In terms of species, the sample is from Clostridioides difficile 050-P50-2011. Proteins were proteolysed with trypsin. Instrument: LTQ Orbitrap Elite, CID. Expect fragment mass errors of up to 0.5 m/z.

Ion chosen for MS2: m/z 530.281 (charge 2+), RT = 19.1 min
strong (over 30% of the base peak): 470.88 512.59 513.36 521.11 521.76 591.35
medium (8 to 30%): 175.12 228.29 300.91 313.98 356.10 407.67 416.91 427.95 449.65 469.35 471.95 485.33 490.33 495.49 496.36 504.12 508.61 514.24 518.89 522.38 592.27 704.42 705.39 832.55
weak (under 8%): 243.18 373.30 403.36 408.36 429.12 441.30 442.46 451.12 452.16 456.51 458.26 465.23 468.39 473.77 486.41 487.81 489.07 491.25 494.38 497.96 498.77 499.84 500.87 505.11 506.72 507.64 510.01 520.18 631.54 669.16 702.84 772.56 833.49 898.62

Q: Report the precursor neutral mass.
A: Take the m/z, subtract 1.00728, multiply what remains by 2, and you get 1058.547 Da.

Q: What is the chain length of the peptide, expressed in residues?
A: Residue count: 9.

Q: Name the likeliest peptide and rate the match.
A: LNQLTSNNR
Confidence: 99%

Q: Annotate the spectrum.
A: y1+ at 175.12, b2+ at 228.29, y3+ at 403.36, y7++ at 416.91, a4+ at 441.30, b4+ at 469.35, y8++ at 473.77, y4+ at 490.33, y4+ isotope at 491.25, parent-H2O++ at 521.11, y5+ at 591.35, y5+ isotope at 592.27, y6+ at 704.42, y6+ isotope at 705.39, y7+ at 832.55, y7+ isotope at 833.49

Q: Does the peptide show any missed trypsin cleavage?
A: It has none.